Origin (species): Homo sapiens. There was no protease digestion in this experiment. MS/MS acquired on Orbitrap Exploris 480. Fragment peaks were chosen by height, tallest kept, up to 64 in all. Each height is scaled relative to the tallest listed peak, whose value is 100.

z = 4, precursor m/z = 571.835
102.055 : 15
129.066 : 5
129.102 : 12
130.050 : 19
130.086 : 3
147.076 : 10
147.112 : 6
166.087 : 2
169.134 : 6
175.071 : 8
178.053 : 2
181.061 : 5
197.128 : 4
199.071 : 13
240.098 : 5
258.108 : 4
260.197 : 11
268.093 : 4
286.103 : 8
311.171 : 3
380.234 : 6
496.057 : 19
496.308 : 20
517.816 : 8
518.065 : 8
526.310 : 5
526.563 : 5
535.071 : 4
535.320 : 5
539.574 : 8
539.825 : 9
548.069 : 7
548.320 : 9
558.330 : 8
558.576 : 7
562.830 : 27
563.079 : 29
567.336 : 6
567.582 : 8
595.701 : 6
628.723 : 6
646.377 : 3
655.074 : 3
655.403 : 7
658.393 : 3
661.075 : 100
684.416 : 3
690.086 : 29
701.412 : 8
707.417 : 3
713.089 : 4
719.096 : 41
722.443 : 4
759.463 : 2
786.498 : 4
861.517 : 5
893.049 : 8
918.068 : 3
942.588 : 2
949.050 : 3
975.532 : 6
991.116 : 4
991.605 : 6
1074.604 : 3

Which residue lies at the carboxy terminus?
Lysine [K].

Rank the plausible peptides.
[Acetyl]-SSSPVNVKKLKVSELKEELK
Est. probability: 99%
Could also be: nothing close

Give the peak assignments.
102.055 [a1], 129.102 [y1-18], 130.050 [b1], 130.086 [y1-17], 147.076 [internal SS-28], 147.112 [y1], 169.134 [internal PV-28], 175.071 [internal SS], 197.128 [internal PV], 199.071 [b2-18], 260.197 [y2], 286.103 [b3-18], 311.171 [internal PVN], 380.234 [y6^2+], 496.057 [y17^4+], 496.308 [y17^4+ 13C], 517.816 [y18^4+], 518.065 [y18^4+ 13C], 539.574 [y19^4+], 539.825 [y19^4+ 13C], 567.336 [parent-18^4+], 567.582 [parent-17^4+], 595.701 [y15^3+], 628.723 [y16^3+], 646.377 [y5], 655.403 [b12^2+], 658.393 [y11^2+], 661.075 [y17^3+], 690.086 [y18^3+], 719.096 [y19^3+], 722.443 [y12^2+], 759.463 [y6], 786.498 [y13^2+], 893.049 [y15^2+], 942.588 [y16^2+], 975.532 [y8], 991.116 [y17^2+], 1074.604 [y9]